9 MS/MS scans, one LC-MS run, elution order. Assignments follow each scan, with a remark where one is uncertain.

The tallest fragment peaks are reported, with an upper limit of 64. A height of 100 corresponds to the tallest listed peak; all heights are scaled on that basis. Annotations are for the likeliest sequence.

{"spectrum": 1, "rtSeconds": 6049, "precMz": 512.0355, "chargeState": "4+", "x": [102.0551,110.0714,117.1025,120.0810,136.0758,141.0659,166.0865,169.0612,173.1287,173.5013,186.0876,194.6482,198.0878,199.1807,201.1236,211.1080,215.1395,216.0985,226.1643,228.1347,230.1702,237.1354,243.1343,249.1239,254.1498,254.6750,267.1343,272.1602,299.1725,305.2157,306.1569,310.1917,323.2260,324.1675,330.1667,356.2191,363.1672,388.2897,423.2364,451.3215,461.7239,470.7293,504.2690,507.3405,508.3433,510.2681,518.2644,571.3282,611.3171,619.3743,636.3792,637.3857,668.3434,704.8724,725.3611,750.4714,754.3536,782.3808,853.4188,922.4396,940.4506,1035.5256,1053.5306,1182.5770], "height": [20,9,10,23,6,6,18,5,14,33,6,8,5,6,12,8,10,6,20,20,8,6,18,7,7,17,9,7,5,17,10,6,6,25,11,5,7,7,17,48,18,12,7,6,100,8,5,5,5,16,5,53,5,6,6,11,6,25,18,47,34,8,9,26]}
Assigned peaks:
y1	451.32
y1^2+	226.16
y2	508.34
y2^2+	254.68
y3	637.39
y4	750.47
b3	324.17
b4	423.24
b5	510.27
b6	611.32
b7	668.34
b8	725.36
b9	782.38
b10	853.42
b11	940.45
b11^2+	470.73
b12	1053.53
b13	1182.58
b15^2+	704.87
y3-H2O	619.37
y3-H2O^2+	310.19
b11-H2O	922.44
b11-H2O^2+	461.72
b12-H2O	1035.53
b12-H2O^2+	518.26
int. SL-CO	173.13
int. GGA	186.09
int. TGG-H2O	198.09
int. SL	201.12
int. LE-CO	215.14
int. TGG	216.10
int. HV	237.14
int. LE	243.13
int. ASL-H2O	254.15
int. ASL	272.16
int. SLE	330.17
int. LEL	356.22
immonium E	102.06
immonium H	110.07
cleaved tag	305.22
Call: VSHVSTGGGASLELLEGK[TMTpro]
Certainty: 99%
Competing matches: none found
Mods: a TMTpro tag on K18 | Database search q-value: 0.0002

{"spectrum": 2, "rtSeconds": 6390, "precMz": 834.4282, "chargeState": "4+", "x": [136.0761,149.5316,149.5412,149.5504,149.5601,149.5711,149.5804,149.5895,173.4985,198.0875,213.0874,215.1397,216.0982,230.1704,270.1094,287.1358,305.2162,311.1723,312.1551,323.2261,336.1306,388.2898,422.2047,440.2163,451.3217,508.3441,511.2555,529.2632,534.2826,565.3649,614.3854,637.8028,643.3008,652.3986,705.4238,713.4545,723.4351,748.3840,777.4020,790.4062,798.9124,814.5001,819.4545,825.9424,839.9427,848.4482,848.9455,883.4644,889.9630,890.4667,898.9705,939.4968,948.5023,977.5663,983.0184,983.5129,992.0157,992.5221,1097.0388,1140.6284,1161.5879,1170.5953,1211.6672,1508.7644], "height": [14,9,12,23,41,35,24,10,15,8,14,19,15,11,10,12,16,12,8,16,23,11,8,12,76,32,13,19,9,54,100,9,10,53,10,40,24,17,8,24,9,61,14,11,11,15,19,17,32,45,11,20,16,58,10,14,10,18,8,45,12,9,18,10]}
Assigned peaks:
y1	451.32
y2	508.34
y3	565.36
y4	652.40
y5	723.44
y6	883.46
b11^2+	748.38
b12^2+	798.91
b13^2+	848.45
b14^2+	898.97
b15^2+	948.50
b16^2+	992.02
y5-H2O	705.42
b12-NH3^2+	790.41
b14-H2O^2+	889.96
b15-H2O^2+	939.50
b16-H2O^2+	983.02
b16-NH3^2+	983.51
int. ASG-H2O	198.09
int. ASG	216.10
int. PDG	270.11
int. LN[Ammonia-loss]T	312.16
immonium Y	136.08
cleaved tag	305.22
b13^2+ 13C	848.95
b14-H2O^2+ 13C	890.47
b16^2+ 13C	992.52
Call: [TMTpro]-TNHIGHTGYLN[Ammonia-loss]TVTVSPDGSLC[Carbamidomethyl]ASGGK[TMTpro]
Certainty: 20%
Competing matches: [TMTpro]-TN[Ammonia-loss]HIGHTGYLNTVTVSPDGSLC[Carbamidomethyl]ASGGK[TMTpro] (15%)
The peaks do not settle the modification site.

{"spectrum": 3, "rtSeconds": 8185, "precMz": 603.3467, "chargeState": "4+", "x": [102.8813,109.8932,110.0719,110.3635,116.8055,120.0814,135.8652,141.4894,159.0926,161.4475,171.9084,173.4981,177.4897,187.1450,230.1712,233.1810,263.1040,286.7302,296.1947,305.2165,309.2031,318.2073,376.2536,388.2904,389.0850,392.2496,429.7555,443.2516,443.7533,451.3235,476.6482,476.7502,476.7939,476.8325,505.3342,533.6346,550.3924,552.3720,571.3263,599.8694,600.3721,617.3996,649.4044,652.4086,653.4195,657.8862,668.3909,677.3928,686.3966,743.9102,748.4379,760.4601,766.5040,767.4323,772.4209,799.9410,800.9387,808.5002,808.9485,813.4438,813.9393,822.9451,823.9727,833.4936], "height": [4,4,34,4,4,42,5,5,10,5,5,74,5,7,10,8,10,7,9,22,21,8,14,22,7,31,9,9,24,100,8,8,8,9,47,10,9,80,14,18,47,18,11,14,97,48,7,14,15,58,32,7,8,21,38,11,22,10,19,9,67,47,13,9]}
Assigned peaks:
y1	451.32
y2	552.37
y3	653.42
y4	766.50
b1	392.25
b2	505.33
b3	652.41
b4	767.43
b5^2+	600.37
b6^2+	657.89
b7^2+	686.40
b8^2+	743.91
b9^2+	772.42
b10^2+	822.95
y3-H2O^2+	318.21
b7-H2O^2+	677.39
b10-H2O^2+	813.94
int. FD	263.10
int. LFDK[TMTpro]	808.50
immonium F	120.08
cleaved tag	305.22
Call: [TMTpro]-SLFDK[TMTpro]DGDGTITTK[TMTpro]
Certainty: 99%
Competing matches: none found
Mods: a TMTpro tag on the N-terminus, a TMTpro tag on K5 and a TMTpro tag on K14 | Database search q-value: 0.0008

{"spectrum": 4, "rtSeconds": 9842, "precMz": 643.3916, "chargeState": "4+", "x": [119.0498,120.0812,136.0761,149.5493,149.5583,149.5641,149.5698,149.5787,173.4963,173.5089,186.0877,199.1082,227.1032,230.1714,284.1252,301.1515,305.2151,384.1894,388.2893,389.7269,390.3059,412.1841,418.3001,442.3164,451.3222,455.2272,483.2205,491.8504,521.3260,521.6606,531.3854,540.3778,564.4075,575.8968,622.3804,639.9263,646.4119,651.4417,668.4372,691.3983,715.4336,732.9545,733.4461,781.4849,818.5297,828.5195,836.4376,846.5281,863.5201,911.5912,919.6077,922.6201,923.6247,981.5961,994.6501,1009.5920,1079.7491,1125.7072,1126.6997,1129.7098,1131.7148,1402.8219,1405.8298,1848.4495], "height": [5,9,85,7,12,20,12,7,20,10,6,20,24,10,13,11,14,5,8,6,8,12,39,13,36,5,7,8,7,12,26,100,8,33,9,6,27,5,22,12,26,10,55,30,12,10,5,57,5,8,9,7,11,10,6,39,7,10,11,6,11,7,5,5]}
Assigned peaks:
y1	451.32
y2^2+	442.32
y3^2+	491.85
y4	1079.75
y4^2+	540.38
y5^2+	575.90
y6^2+	639.93
y7^2+	668.44
y8^2+	732.95
y9^2+	781.48
y9^3+	521.33
b1	418.30
b2	531.39
b3	646.41
b4	733.45
b5	846.53
b6	1009.59
b4-H2O	715.43
b5-H2O	828.52
a1	390.31
a5	818.53
a6	981.60
int. GQ	186.09
int. PE-CO	199.11
int. PE	227.10
int. PEG	284.13
int. PEGQ	412.18
int. PEGQA	483.22
immonium Y	136.08
cleaved tag	305.22
y9^3+ 13C	521.66
Call: [TMTpro]-LIN[Deamidated]SLYPEGQAPVK[TMTpro]K[TMTpro]
Certainty: 99%
Competing matches: none found
Mods: a TMTpro tag on the N-terminus, deamidation on N3, a TMTpro tag on K14 and a TMTpro tag on K15 | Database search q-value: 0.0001 | Protein: Transgelin-2 (Tagln2, Q9WVA4) | Position in protein: 65-79

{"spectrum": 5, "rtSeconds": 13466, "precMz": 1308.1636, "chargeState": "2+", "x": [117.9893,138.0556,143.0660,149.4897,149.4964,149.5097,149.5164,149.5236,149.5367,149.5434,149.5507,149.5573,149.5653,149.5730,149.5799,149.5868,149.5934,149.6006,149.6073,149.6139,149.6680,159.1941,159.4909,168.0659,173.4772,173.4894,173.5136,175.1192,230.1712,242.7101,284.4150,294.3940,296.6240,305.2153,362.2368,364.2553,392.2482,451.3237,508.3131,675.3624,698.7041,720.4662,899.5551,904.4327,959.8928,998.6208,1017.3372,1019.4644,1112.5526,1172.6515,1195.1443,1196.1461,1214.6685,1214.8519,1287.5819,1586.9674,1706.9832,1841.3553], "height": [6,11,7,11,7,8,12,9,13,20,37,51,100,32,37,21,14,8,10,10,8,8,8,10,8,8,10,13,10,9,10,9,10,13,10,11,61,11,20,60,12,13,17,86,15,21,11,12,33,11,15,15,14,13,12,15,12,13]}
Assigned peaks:
y1	175.12
y6	675.36
y9	904.43
y10	1019.46
y13	1287.58
y22^2+	1112.55
b1	392.25
b6	899.56
b7	998.62
a1	364.26
int. PPTVL	508.31
cleaved tag	305.22
Call: [TMTpro]-SPPTVLVIC[Carbamidomethyl]GPGNN[Deamidated]GGDGLVC[Carbamidomethyl]AR
Certainty: 90%
Competing matches: none found
Mods: a TMTpro tag on the N-terminus, carbamidomethylation on C9, deamidation on N14 and carbamidomethylation on C21 | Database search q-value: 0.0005 | Protein: NAD(P)H-hydrate epimerase (Naxe, Q8K4Z3) | Position in protein: 101-123

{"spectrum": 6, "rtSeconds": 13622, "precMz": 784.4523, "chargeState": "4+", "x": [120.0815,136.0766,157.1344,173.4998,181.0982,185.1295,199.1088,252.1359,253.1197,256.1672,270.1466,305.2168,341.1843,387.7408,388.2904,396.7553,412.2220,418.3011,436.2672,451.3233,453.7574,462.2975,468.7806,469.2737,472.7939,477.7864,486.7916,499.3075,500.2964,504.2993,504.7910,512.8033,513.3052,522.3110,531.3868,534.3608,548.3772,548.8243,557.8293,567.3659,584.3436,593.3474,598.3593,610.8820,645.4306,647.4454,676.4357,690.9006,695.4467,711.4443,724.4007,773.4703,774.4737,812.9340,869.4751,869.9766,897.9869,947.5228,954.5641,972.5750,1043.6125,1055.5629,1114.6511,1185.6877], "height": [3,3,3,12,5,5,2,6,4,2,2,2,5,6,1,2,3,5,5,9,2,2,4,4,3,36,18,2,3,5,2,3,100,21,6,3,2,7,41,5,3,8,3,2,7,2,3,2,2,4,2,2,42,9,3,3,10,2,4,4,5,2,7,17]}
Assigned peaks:
y1	451.32
y2	598.36
y3	711.44
b3^2+	462.30
b5^2+	567.37
b6^2+	610.88
b7^2+	690.90
b9^2+	812.93
b10^2+	869.48
b11^2+	897.99
b12^2+	947.52
y2-CH4SO	534.36
y3-CH4SO	647.45
cleaved tag	305.22
b10^2+ 13C	869.98
Call: [TMTpro]-K[TMTpro]GEPISC[Carbamidomethyl]EDLGVSGALTVLM[Oxidation]K[TMTpro] selected as M+2
Certainty: 90%
Competing matches: none found
Mods: a TMTpro tag on the N-terminus, a TMTpro tag on K1, carbamidomethylation on C7, oxidation on M20 and a TMTpro tag on K21 | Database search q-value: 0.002 | Protein: C-1-tetrahydrofolate synthase, cytoplasmic (Mthfd1, Q922D8) | Position in protein: 596-616

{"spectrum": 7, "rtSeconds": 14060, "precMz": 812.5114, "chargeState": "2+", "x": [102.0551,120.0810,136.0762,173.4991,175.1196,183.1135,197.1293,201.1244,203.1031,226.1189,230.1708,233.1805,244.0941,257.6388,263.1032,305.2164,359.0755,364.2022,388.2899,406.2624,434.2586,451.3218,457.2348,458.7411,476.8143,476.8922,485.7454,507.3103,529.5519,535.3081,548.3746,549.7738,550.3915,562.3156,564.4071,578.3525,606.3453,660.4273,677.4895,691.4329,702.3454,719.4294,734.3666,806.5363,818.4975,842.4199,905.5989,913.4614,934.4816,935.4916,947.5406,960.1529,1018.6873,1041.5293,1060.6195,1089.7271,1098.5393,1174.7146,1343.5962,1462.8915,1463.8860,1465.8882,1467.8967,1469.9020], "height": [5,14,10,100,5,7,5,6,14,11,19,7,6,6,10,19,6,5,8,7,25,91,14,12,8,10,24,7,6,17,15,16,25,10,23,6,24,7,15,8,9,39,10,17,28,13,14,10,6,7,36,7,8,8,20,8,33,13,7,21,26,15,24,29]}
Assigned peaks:
y1	451.32
y2	564.41
y3	677.49
y4	806.54
y5	905.60
y6	1018.69
y7	1089.73
b1	434.26
b2	535.31
b3	606.35
b4	719.43
b5	818.50
b6	947.54
b7	1060.62
a1	406.26
a2	507.31
a3	578.35
a4	691.43
immonium E	102.06
cleaved tag	305.22
Call: [TMTpro]-Q[Deamidated]TALVELLK[TMTpro]
Certainty: 99%
Competing matches: none found
Mods: a TMTpro tag on the N-terminus, deamidation on Q1 and a TMTpro tag on K9 | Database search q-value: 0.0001 | Protein: Albumin (ALB, P02769) | Position in protein: 549-557

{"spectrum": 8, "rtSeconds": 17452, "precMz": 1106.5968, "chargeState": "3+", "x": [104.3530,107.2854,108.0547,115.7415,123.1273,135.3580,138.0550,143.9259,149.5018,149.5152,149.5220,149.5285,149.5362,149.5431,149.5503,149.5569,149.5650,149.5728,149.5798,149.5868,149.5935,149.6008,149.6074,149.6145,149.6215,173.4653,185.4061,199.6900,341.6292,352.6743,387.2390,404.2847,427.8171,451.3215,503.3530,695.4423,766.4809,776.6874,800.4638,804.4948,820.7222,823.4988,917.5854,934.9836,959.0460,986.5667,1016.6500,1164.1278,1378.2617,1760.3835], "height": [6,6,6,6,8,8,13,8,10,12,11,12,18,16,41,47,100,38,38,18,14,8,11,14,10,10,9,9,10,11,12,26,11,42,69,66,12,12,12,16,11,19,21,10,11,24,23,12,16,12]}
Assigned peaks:
y1	451.32
y3	695.44
y4	766.48
y5	823.50
y6	986.57
b1	404.28
b2	503.35
b5	804.49
b6	917.59
b7	1016.65
Call: [TMTpro]-VVPGFIVQGGDPTGTGTGGESIYGAPFK[TMTpro] selected as M+1
Certainty: 90%
Competing matches: none found
Mods: a TMTpro tag on the N-terminus and a TMTpro tag on K28 | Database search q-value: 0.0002 | Protein: Spliceosome-associated protein CWC27 homolog (Cwc27, Q3TKY6) | Position in protein: 57-84

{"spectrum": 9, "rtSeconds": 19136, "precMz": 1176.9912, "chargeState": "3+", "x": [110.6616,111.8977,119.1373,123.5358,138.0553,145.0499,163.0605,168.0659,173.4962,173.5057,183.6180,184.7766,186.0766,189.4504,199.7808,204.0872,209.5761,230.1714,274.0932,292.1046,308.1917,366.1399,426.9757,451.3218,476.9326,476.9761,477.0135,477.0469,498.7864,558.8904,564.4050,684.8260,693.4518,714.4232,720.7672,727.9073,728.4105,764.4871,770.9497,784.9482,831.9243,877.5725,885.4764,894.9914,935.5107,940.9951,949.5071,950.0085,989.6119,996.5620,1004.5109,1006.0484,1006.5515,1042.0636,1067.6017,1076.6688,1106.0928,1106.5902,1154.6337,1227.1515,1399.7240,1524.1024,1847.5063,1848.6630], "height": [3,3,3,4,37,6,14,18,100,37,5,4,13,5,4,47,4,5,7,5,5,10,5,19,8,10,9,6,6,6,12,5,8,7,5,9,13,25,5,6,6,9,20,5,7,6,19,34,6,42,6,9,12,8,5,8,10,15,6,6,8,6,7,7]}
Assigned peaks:
y1	451.32
y2	564.41
y3	693.45
y4	764.49
y5	877.57
y7	1076.67
b8^2+	727.91
b11^2+	885.48
b12^2+	950.01
b13^2+	1006.55
b14^2+	1042.06
b15^2+	1106.59
b17^2+	1227.15
b12-H2O^2+	941.00
b8^2+ 13C	728.41
Call: [TMTpro]-K[TMTpro]LEGDSTDLSDQ[Deamidated]IAELQAQIAELK[TMTpro]
Certainty: 55%
Competing matches: [TMTpro]-K[TMTpro]LEGDSTDLSDQIAELQAQIAELK[TMTpro] selected as M+1 (30%); [TMTpro]-K[TMTpro]LEGDSTDLSDQIAELQ[Deamidated]AQIAELK[TMTpro] (5%)
Protein: Myosin-9 (Myh9, Q8VDD5) | Position in protein: 1052-1075

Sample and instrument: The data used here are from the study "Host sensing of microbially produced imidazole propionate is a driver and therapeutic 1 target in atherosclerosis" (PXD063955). The sample derives from Mus musculus. The enzyme used for digestion was trypsin. Acquisition: HCD on Orbitrap Fusion.